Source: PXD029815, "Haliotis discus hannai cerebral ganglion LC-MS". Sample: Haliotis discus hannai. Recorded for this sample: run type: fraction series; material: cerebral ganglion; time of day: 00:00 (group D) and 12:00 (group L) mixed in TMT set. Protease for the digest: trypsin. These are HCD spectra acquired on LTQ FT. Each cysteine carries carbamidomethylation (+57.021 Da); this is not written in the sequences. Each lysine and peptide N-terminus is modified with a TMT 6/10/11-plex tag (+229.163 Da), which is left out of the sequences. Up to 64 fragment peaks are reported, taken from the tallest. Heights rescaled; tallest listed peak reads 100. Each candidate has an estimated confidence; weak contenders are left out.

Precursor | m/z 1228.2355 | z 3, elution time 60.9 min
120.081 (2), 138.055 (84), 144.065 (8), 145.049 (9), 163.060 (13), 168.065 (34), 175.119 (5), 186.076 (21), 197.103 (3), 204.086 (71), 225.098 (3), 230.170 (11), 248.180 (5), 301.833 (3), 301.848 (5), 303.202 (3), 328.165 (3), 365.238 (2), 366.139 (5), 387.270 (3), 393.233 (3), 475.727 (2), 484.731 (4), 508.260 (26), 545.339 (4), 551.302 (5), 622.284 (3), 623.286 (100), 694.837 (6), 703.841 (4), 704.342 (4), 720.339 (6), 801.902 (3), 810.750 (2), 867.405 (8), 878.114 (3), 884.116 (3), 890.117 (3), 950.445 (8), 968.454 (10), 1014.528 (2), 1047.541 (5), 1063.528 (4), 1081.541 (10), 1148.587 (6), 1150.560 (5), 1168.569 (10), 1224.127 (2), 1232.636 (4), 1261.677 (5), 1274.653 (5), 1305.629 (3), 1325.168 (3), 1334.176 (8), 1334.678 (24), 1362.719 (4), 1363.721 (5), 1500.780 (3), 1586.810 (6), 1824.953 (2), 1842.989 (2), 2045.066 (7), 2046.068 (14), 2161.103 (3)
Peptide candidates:
- YDDPFTISHTLTANN(+1216.42)GTVLR picked at isotope +2 - very likely
Mods: an N-glycan of composition HexNAc2Hex5 on N15
Theoretical neutral mass: 3679.6826 Da
Matched intensity: 78%
Backbone bonds with an ion: 13 of 19
Source protein: Hemocyanin type 2 (A0A7R6MNQ8)
Observed mass: 3681.685 Da (M+2 peak)
Stretches of unproven order: L11-N15, G16-T17, V18-L19
What each peak is: 175.119 y1 | 387.270 y3 | 545.339 y5 | 393.233 b1 | 508.260 b2 | 623.286 b3 | 720.339 b4 | 867.405 b5 | 968.454 b6 | 1081.541 b7 | 1168.569 b8 | 1305.629 b9 | 703.841 b10^2+ | 1824.953 y17-NH3 | 950.445 b6-H2O | 1063.528 b7-H2O | 1150.560 b8-H2O | 694.837 b10-H2O^2+ | 801.902 b12-H2O^2+ | 365.238 a1 | 138.055 HexNAc fragment oxonium | 144.065 HexNAc fragment oxonium | 168.065 HexNAc-2H2O oxonium | 186.076 HexNAc-H2O oxonium | 204.086 HexNAc oxonium | 366.139 HexHexNAc oxonium | 1232.636 Y0^2+ | 1334.176 Y1^2+ | 197.103 SH-CO internal | 225.098 SH internal | 120.081 imm F | 230.170 tag ion | 704.342 b10^2+ isotope | 1334.678 Y1^2+ isotope